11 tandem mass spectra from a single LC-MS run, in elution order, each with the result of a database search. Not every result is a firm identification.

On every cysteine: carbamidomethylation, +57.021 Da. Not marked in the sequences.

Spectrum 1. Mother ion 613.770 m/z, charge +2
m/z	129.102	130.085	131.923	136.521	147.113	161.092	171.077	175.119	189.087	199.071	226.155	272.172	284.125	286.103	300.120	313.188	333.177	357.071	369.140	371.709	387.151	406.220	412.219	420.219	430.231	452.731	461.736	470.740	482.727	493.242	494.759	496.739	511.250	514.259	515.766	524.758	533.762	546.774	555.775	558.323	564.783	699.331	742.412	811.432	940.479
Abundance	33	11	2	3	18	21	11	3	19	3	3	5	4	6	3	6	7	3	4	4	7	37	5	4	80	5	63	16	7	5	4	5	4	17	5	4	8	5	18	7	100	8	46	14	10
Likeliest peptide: TSES[+79.9663]PSKPGEK, 0.99
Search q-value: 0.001
Marked peaks: 147.113 -> y1; 333.177 -> y3; 430.231 -> y4; 558.323 -> y5; 742.412 -> y7; 371.709 -> y7^2; 189.087 -> b2; 129.102 -> y1-18; 130.085 -> y1-17; 412.219 -> y4-18; 811.432 -> y8-98; 406.220 -> y8-98^2; 940.479 -> y9-98; 470.740 -> y9-98^2; 514.259 -> y10-98^2; 171.077 -> b2-18; 300.120 -> b3-18; 387.151 -> b4-98; 699.331 -> b7-98; 161.092 -> a2; 564.783 -> p-98^2; 226.155 -> KP internal; 284.125 -> PGE internal; 313.188 -> PSK internal

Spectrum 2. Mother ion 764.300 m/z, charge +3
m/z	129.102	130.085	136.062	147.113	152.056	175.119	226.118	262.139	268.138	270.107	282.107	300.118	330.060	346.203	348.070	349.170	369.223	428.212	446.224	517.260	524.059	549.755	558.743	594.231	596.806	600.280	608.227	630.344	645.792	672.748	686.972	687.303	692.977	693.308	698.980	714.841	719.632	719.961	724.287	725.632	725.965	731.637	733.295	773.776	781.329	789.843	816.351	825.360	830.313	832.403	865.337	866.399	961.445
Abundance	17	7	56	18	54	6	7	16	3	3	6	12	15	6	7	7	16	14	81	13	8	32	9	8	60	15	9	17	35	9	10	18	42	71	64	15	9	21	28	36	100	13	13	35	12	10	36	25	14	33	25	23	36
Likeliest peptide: QRGS[+79.9663]ET[+79.9663]GSETHESDLAPSDK, 0.40; QRGS[+79.9663]ETGS[+79.9663]ETHESDLAPSDK, 0.35; QRGSET[+79.9663]GS[+79.9663]ETHESDLAPSDK, 0.20
Too few site-determining ions to place the modification firmly.
Marked peaks under the best match: 147.113 -> y1; 262.139 -> y2; 349.170 -> y3; 446.224 -> y4; 517.260 -> y5; 630.344 -> y6; 832.403 -> y8; 961.445 -> y9; 549.755 -> y10^2; 600.280 -> y11^2; 129.102 -> y1-18; 130.085 -> y1-17; 428.212 -> y4-18; 268.138 -> b2-17; 731.637 -> p-98^3; 282.107 -> PSD-18 internal; 300.118 -> PSD internal

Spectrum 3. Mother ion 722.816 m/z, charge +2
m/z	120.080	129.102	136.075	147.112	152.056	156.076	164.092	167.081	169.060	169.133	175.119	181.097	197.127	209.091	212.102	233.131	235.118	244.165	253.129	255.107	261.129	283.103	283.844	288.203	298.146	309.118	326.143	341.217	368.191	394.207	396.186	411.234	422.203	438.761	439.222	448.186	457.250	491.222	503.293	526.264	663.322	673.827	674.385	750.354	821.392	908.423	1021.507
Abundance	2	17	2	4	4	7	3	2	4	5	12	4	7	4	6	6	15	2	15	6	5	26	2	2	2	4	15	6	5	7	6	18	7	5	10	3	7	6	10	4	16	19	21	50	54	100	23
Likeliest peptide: AT[+79.9663]GNLSASCGSALR, 0.99
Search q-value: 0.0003
Marked peaks: 175.119 -> y1; 288.203 -> y2; 503.293 -> y5; 663.322 -> y6; 750.354 -> y7; 821.392 -> y8; 908.423 -> y9; 1021.507 -> y10; 212.102 -> b3-98; 326.143 -> b4-98; 526.264 -> b6-98; 673.827 -> p-98^2

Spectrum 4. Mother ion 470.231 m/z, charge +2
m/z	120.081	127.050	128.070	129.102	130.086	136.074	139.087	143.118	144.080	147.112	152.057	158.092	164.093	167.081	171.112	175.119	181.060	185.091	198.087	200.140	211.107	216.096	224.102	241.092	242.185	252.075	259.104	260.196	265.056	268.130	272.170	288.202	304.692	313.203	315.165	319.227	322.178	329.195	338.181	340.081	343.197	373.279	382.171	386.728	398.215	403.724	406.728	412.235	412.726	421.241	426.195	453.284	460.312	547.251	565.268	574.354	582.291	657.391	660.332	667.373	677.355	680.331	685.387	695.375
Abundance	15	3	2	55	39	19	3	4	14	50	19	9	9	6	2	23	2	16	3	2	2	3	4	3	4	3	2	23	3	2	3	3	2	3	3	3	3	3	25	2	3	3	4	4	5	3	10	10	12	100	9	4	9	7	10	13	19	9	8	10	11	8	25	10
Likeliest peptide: S[+79.9663]PTNSLLK, 0.95; SPT[+79.9663]NSLLK, 0.05
Too few site-determining ions to place the modification firmly.
Marked peaks under the best match: 147.112 -> y1; 260.196 -> y2; 373.279 -> y3; 460.312 -> y4; 574.354 -> y5; 386.728 -> y7^2; 265.056 -> b2; 129.102 -> y1-18; 130.086 -> y1-17; 242.185 -> y2-18; 657.391 -> y6-18; 329.195 -> y6-18^2; 167.081 -> b2-98; 268.130 -> b3-98; 382.171 -> b4-98; 582.291 -> b6-98; 695.375 -> b7-98; 421.241 -> p-98^2; 198.087 -> TN-18 internal; 216.096 -> TN internal; 315.165 -> NSL internal

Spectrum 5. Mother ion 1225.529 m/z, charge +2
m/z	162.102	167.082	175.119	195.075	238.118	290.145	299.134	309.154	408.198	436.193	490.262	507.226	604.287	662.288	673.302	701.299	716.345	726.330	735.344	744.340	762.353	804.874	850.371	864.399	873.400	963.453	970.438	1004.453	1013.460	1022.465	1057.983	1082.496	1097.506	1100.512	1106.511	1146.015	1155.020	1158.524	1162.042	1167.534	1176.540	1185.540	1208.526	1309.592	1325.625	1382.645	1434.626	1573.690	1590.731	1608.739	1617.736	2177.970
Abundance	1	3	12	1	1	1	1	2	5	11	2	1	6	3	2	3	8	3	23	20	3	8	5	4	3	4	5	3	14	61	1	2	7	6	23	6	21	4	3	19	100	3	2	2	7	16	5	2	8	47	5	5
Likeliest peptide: AS[+79.9663]PAPGSGHPEGPGAHLDMNSLDR, 0.98
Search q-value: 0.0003
Marked peaks: 175.119 -> y1; 290.145 -> y2; 490.262 -> y4; 735.344 -> y6; 850.371 -> y7; 963.453 -> y8; 1100.512 -> y9; 1325.625 -> y12; 1382.645 -> y13; 1608.739 -> y15; 804.874 -> y15^2; 873.400 -> y16^2; 1022.465 -> y20^2; 1057.983 -> y21^2; 1106.511 -> y22^2; 1082.496 -> y9-18; 1590.731 -> y15-18; 864.399 -> y16-18^2; 1013.460 -> y20-18^2; 1097.506 -> y22-18^2; 238.118 -> b3-98; 309.154 -> b4-98; 744.340 -> b9-98; 970.438 -> b11-98; 1617.736 -> b18-98; 2177.970 -> b23-98; 1176.540 -> p-98^2; 299.134 -> PGSG internal; 436.193 -> PGSGH internal

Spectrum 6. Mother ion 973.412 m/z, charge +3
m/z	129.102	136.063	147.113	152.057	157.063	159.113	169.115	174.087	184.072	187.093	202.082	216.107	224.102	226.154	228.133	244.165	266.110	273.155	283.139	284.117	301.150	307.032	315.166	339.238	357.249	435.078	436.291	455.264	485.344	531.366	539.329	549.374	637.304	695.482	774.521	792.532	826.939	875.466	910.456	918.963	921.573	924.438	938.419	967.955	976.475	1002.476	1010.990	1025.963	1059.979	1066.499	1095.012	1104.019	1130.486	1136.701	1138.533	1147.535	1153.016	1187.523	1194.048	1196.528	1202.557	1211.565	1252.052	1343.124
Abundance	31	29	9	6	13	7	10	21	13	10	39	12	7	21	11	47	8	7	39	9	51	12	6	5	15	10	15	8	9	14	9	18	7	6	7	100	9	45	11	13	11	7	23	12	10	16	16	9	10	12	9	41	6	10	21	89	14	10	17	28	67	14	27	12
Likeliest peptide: NSVQSGES[+79.9663]DS[+79.9663]DEEEESKEPPIKLPK, 0.90
Marked peaks: 147.113 -> y1; 244.165 -> y2; 357.249 -> y3; 485.344 -> y4; 695.482 -> y6; 792.532 -> y7; 921.573 -> y8; 1136.701 -> y10; 826.939 -> y14^2; 967.955 -> y16^2; 202.082 -> b2; 301.150 -> b3; 129.102 -> y1-18; 226.154 -> y2-18; 339.238 -> y3-18; 918.963 -> y16-98^2; 976.475 -> y17-98^2; 1059.979 -> y18-98^2; 1153.016 -> y20-98^2; 1196.528 -> y21-98^2; 184.072 -> b2-18; 283.139 -> b3-18; 174.087 -> a2; 273.155 -> a3; 228.133 -> VQ internal; 315.166 -> SVQ internal; 436.291 -> PPIK internal; 549.374 -> PPIKL internal

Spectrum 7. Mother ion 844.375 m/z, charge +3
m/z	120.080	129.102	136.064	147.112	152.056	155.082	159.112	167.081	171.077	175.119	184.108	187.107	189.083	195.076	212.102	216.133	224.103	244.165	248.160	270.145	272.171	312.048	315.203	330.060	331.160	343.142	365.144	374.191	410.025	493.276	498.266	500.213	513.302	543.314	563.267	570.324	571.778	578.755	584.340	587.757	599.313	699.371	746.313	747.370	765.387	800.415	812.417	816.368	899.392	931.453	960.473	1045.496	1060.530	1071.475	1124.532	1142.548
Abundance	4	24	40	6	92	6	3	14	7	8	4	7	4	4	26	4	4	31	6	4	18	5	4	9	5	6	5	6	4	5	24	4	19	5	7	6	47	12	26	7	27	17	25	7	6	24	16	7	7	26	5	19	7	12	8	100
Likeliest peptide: VSKS[+79.9663]PS[+79.9663]PASTSTVPNMTDAPTAPK, 0.60; VSKS[+79.9663]PSPASTS[+79.9663]TVPNMTDAPTAPK, 0.10; VSKSPS[+79.9663]PASTS[+79.9663]TVPNMTDAPTAPK, 0.05
Too few site-determining ions to place the modification firmly.
Marked peaks under the best match: 147.112 -> y1; 244.165 -> y2; 513.302 -> y5; 584.340 -> y6; 699.371 -> y7; 800.415 -> y8; 931.453 -> y9; 1045.496 -> y10; 1142.548 -> y11; 571.778 -> y11^2; 187.107 -> b2; 315.203 -> b3; 129.102 -> y1-18; 1124.532 -> y11-18; 563.267 -> y11-17^2; 816.368 -> b8-98; 159.112 -> a2; 184.108 -> PN-28 internal; 212.102 -> PN internal; 216.133 -> SK internal; 270.145 -> APT internal; 343.142 -> PNM internal

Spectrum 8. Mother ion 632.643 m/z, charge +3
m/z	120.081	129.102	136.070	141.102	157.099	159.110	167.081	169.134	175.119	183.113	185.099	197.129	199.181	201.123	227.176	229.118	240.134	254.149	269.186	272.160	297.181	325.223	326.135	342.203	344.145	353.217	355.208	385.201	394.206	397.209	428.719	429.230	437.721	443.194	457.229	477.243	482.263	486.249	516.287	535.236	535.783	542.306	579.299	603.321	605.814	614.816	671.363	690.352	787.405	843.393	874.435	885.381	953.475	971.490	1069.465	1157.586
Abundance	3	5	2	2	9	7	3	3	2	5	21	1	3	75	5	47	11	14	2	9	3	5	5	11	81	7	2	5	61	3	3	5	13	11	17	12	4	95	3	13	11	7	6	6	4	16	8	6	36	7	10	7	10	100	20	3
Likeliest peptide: DLDLLASVPSPSSSGS[+79.9663]RK, 0.40; DLDLLASVPSPSSS[+79.9663]GSRK, 0.35; DLDLLASVPSPSS[+79.9663]SGSRK, 0.15; DLDLLASVPSPS[+79.9663]SSGSRK, 0.05
Too few site-determining ions to place the modification firmly.
Marked peaks under the best match: 885.381 -> y8; 443.194 -> y8^2; 1069.465 -> y10; 535.236 -> y10^2; 229.118 -> b2; 344.145 -> b3; 457.229 -> b4; 129.102 -> y1-18; 516.287 -> y5-98; 603.321 -> y6-98; 690.352 -> y7-98; 787.405 -> y8-98; 394.206 -> y8-98^2; 874.435 -> y9-98; 437.721 -> y9-98^2; 971.490 -> y10-98; 486.249 -> y10-98^2; 535.783 -> y11-98^2; 1157.586 -> y12-98; 579.299 -> y12-98^2; 614.816 -> y13-98^2; 671.363 -> y14-98^2; 326.135 -> b3-18; 201.123 -> a2; 169.134 -> VP-28 internal; 197.129 -> VP internal; 199.181 -> LL-28 internal; 227.176 -> LL internal; 254.149 -> LAS-18 internal; 272.160 -> LAS internal; 342.203 -> LDL internal

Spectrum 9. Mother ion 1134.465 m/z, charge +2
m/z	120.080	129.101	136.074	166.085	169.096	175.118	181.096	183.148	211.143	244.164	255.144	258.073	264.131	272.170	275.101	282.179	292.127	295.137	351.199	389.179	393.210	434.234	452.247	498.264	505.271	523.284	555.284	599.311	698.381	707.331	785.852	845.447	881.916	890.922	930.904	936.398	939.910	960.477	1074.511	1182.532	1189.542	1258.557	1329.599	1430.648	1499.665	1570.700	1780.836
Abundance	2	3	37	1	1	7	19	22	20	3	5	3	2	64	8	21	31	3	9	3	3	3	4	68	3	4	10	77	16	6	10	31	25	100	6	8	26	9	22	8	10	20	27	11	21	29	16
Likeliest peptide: YQPLAS[+79.9663]TAS[+79.9663]DNDFVTPEPR, 0.98
Marked peaks: 175.118 -> y1; 272.170 -> y2; 498.264 -> y4; 599.311 -> y5; 698.381 -> y6; 845.447 -> y7; 960.477 -> y8; 1074.511 -> y9; 1189.542 -> y10; 292.127 -> b2; 389.179 -> b3; 255.144 -> y2-17; 1258.557 -> y11-98; 1329.599 -> y12-98; 1430.648 -> y13-98; 939.910 -> y17-98^2; 275.101 -> b2-17; 555.284 -> b5-18; 264.131 -> a2; 183.148 -> PL-28 internal; 211.143 -> PL internal; 282.179 -> PLA internal; 120.080 -> imm F; 136.074 -> imm Y

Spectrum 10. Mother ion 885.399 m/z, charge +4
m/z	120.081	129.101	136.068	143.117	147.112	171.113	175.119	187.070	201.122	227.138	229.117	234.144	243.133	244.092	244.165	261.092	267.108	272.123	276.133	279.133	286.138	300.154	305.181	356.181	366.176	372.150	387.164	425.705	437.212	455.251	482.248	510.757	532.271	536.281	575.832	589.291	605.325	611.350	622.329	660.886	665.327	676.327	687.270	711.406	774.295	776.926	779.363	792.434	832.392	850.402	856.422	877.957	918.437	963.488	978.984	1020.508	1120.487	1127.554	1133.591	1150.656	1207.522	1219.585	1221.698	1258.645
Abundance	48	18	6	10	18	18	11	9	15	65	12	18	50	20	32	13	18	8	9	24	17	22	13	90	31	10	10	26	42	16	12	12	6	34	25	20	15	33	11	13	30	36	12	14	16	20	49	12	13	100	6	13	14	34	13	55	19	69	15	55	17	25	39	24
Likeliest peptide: [+42.0106]-ALEVGDMEDGQLS[+79.9663]DSDSDMTVAPSDRPLQLPK, 0.85; [+42.0106]-ALEVGDMEDGQLSDS[+79.9663]DSDMTVAPSDRPLQLPK, 0.05
Too few site-determining ions to place the modification firmly.
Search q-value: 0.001
Marked peaks under the best match: 147.112 -> y1; 244.165 -> y2; 1150.656 -> y10; 575.832 -> y10^2; 1221.698 -> y11; 611.350 -> y11^2; 660.886 -> y12^2; 711.406 -> y13^2; 776.926 -> y14^2; 877.957 -> y16^2; 978.984 -> y18^2; 227.138 -> b2; 356.181 -> b3; 455.251 -> b4; 129.101 -> y1-18; 1127.554 -> y21-98^2; 272.123 -> VGD internal; 286.138 -> EVG internal

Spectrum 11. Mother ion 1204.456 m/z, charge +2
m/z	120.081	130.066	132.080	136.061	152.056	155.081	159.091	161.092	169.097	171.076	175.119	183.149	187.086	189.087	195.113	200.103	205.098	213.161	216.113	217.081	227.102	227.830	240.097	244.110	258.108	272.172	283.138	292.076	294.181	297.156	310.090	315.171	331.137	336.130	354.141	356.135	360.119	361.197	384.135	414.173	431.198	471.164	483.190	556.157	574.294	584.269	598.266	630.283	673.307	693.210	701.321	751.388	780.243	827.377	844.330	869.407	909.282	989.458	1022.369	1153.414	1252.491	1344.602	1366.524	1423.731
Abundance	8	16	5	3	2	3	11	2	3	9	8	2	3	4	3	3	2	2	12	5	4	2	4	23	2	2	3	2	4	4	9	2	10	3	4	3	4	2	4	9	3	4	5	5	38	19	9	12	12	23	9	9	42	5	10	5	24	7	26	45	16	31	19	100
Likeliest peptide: GWSTSENS[+79.9663]LNVMLESHMDCM, 0.70; GWSTS[+79.9663]ENSLNVMLESHMDCM, 0.15; GWST[+79.9663]SENSLNVMLESHMDCM, 0.10
Too few site-determining ions to place the modification firmly.
Marked peaks under the best match: 310.090 -> y2; 556.157 -> y4; 693.210 -> y5; 780.243 -> y6; 909.282 -> y7; 1022.369 -> y8; 1153.414 -> y9; 1252.491 -> y10; 1366.524 -> y11; 244.110 -> b2; 331.137 -> b3; 292.076 -> y2-18; 414.173 -> b4-18; 216.113 -> a2; 161.092 -> ST-28 internal; 171.076 -> ST-18 internal; 189.087 -> ST internal; 217.081 -> SE internal; 336.130 -> ESH-18 internal; 354.141 -> ESH internal; 356.135 -> SHM internal; 384.135 -> HMD internal; 471.164 -> SHMD internal; 159.091 -> imm W

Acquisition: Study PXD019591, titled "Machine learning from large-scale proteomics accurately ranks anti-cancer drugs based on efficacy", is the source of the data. Source organism: Homo sapiens. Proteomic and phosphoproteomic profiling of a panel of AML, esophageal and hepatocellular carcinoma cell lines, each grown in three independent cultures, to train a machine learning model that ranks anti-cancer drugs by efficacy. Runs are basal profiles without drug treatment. Sample details: material: cancer cell line. Proteins were proteolysed with trypsin. The mass spectrometer used for acquisition was Q Exactive Plus.